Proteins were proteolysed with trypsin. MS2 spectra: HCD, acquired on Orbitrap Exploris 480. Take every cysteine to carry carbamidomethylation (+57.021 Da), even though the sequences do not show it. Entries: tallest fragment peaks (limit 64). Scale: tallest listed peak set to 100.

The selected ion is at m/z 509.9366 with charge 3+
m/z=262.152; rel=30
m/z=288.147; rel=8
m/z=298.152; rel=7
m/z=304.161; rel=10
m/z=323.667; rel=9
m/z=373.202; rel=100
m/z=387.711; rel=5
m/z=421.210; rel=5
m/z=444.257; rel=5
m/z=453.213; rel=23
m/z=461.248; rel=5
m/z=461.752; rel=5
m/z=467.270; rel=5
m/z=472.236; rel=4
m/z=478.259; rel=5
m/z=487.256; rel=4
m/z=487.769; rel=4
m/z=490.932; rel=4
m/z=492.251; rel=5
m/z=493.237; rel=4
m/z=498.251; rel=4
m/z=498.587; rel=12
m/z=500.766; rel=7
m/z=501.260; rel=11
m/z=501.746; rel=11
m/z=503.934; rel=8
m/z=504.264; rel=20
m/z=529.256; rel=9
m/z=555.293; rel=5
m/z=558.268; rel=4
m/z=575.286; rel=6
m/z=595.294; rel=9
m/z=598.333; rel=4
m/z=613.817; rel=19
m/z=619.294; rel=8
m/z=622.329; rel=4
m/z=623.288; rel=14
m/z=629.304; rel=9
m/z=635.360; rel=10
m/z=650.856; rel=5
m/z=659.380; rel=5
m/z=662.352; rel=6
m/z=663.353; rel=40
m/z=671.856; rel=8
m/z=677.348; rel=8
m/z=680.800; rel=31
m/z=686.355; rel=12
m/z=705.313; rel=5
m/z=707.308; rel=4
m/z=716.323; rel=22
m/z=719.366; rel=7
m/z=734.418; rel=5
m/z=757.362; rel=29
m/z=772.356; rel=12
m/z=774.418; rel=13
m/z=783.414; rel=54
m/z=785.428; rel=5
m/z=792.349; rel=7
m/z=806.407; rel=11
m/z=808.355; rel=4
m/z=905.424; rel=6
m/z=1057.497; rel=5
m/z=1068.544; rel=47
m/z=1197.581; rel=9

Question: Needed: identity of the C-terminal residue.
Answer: Arginine (R)

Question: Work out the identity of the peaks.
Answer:
575.286: y4
288.147: y4^2
323.667: y5^2 +A
373.202: y6^2 +V
487.256: y8^2 +ID
622.329: y10^2 +NR
671.856: y11^2 +V
490.932: y12^3 +Q
555.293: b5
783.414: b7 +ID
1068.544: b10 +VAD
1197.581: b11 +E
677.348: b12^2 +R
558.268: y4-NH3
629.304: y5-NH3
478.259: y8-H2O^2
613.817: y10-NH3^2
663.353: y11-NH3^2
503.934: precursor-H2O^3
504.264: precursor-NH3^3

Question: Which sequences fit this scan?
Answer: GQVNRIDVADERR [very strong]